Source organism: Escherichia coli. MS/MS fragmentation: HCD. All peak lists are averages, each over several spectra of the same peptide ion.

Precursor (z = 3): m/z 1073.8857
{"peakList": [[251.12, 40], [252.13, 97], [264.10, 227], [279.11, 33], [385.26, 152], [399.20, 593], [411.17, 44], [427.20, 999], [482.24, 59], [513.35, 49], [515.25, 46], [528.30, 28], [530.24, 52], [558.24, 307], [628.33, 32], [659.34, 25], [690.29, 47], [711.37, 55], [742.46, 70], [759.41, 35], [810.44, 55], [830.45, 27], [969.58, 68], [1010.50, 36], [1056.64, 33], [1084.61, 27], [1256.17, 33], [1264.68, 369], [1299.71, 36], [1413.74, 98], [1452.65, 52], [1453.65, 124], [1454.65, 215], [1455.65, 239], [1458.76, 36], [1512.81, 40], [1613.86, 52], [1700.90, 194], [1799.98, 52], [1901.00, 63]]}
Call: MFEQRVNSDVLTVSTVNSQDQVTQKPLR (prob. 99%)
PTMs: none
Molecular formula: C136H227N41O47S
Matched intensity: 28%
Stretches of unproven order: M1-F2, E3-R5, V6-L11, S18-Q19, Q21-V22, T23-Q24, P26-R28
Peak annotations: 251.12 a2, 279.11 b2, 385.26 y3, 513.35 y4, 742.46 y6, 969.58 y8, 1084.61 y9, 1256.17 y23-NH3++, 1264.68 y23++, 1299.71 y11, 1413.74 y12, 1512.81 y13, 1613.86 y14, 1700.90 y15, 1799.98 y16, 1901.00 y17